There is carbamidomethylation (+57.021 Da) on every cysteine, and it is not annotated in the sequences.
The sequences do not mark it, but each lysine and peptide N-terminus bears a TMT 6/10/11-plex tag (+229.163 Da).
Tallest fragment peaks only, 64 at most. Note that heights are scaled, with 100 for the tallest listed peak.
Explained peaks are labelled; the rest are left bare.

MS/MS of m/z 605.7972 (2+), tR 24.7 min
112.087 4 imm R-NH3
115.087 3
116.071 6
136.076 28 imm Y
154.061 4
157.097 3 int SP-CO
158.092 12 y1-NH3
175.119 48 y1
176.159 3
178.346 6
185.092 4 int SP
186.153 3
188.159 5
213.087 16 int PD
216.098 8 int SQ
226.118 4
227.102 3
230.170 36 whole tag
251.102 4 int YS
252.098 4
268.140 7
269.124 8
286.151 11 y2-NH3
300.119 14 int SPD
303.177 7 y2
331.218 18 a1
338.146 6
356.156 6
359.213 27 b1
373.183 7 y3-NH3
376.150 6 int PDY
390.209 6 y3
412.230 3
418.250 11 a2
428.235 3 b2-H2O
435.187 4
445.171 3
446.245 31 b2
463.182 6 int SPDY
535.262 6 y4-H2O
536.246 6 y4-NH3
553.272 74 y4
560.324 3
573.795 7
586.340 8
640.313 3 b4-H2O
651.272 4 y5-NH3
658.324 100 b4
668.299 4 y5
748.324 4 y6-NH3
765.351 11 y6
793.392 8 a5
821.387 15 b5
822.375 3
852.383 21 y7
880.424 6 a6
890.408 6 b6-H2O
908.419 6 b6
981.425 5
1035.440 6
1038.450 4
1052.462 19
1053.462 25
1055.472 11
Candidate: ESPDYSQR
Conf.: high, 99%
Theoretical neutral mass: 1209.5829 Da; Intensity explained: 78%; Cleavages seen: 7 of 7; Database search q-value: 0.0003; Order not shown by the fragments: none

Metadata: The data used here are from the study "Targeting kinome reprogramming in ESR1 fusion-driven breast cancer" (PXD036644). The study's record names Homo sapiens and Mus musculus. The sample: material: patient-derived xenograft tumor; clinical group: ER-positive breast cancer; fraction: 05. Peptides were produced with trypsin as the protease. Recorded with HCD fragmentation (instrument: LTQ Orbitrap).